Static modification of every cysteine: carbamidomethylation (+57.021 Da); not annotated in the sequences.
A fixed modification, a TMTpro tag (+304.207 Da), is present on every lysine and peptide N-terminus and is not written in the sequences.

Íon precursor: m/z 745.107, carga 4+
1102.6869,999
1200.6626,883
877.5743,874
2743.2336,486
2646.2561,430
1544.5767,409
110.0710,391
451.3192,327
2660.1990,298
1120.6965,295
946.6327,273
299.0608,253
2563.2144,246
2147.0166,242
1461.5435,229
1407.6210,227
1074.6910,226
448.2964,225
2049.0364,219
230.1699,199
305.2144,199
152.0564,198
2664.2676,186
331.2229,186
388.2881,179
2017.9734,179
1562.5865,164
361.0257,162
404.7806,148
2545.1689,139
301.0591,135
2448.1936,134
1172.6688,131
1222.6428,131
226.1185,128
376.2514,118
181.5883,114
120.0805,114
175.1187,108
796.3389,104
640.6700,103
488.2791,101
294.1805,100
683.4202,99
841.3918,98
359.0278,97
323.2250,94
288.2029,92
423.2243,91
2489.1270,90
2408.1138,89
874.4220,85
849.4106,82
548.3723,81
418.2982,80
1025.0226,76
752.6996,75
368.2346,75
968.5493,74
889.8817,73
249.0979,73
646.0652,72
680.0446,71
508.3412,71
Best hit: not identified

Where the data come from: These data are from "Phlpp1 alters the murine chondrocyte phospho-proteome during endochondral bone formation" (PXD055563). The biological source of the sample is Mus musculus. The sample: material: chondrocytes; extract: phosphopeptide enriched (Fe-NTA); fraction: 02. Digest: trypsin. The measurements were made on Orbitrap Fusion Lumos.